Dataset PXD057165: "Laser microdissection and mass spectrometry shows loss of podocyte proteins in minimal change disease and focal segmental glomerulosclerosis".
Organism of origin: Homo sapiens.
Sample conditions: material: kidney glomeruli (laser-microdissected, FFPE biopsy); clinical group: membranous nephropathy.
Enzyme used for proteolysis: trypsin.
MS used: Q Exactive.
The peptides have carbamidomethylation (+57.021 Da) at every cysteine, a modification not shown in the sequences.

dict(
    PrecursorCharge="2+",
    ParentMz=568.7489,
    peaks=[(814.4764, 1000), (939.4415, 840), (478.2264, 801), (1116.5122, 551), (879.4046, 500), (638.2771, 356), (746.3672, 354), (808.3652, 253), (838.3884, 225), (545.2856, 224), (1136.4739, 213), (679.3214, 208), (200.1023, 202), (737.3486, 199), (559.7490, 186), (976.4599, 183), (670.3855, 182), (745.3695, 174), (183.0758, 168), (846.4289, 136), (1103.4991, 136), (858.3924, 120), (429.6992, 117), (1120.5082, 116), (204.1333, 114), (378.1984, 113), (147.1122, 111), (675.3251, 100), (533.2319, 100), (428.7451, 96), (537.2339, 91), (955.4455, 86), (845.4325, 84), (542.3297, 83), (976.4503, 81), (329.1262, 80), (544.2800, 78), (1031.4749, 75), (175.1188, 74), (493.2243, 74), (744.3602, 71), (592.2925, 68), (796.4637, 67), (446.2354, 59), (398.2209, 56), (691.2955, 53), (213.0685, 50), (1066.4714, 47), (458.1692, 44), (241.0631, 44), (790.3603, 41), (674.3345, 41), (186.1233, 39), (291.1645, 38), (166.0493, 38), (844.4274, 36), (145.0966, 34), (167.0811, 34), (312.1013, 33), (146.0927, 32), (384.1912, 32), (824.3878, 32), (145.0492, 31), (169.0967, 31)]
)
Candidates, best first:
1) CPAESVDSSGK | almost certain, 99%
Formula: C44H73N13O20S; Theoretical neutral mass: 1135.4816 Da; Matched intensity: 19%; Bonds covered: 10 of 10; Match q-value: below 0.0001; Neutral mass: 1135.483 Da; Stretches of unproven order: none
Fragment annotation:
y1	147.1122
y2-H2O	186.1233
y2	204.1333
y3	291.1645
b3	329.1262
y4	378.1984
b4	458.1692
y5	493.2243
y6	592.2925
y7	679.3214
y8-H2O	790.3603
y8	808.3652
y9	879.4046
y10	976.4599